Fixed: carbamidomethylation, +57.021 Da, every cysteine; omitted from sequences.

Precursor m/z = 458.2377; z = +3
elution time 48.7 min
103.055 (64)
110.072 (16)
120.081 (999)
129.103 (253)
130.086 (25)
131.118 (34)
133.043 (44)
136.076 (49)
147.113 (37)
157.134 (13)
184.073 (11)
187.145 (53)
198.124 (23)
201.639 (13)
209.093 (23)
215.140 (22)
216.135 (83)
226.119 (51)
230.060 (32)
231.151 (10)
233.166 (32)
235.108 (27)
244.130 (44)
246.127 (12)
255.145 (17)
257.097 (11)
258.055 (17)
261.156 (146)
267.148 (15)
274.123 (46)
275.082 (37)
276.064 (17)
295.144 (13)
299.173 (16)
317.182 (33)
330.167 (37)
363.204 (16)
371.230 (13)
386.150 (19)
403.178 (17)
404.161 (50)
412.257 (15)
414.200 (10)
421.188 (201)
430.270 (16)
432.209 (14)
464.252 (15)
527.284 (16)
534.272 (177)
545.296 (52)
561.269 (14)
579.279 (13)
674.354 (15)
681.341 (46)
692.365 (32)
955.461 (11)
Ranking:
- SKTIDFFLCNK (secure, 99%)
Mods: only the fixed ones
Chemical formula: C62H97N15O18S
Calculated mass: 1371.6857 Da
Error: +4.1 ppm
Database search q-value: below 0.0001
Precursor neutral mass: 1371.691 Da
Residues the ladder does not order: S1-K2
Peak identities: 120.081 [imm F], 129.103 [y1-H2O+], 421.188 [y3+], 534.272 [y4+], 261.156 [y2+], 216.135 [b2+], 187.145 [internal TI-CO], 545.296 [b5+], 404.161 [y3-NH3+], 681.341 [y5+], 274.123 [internal LC], 133.043 [imm C(cam)], 244.130 [y2-NH3+], 275.082 [internal CN], 330.167 [internal TID], 147.113 [y1+], 317.182 [b3+], 692.365 [b6+], 130.086 [y1-NH3+], 198.124 [b2-H2O+], 215.140 [internal TI], 403.178 [y3-H2O+], 527.284 [b5-H2O+], 430.270 [b4+], 299.173 [b3-H2O+], 412.257 [b4-H2O+], 674.354 [b6-H2O+], 267.148 [internal FF-CO], 295.144 [internal FF], 246.127 [internal LC-CO]

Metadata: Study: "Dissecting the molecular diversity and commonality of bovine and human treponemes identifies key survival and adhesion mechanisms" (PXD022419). Recorded for this sample: material: cell pellet. Peptides were generated by digestion with trypsin. Mass spectrometer: Q Exactive.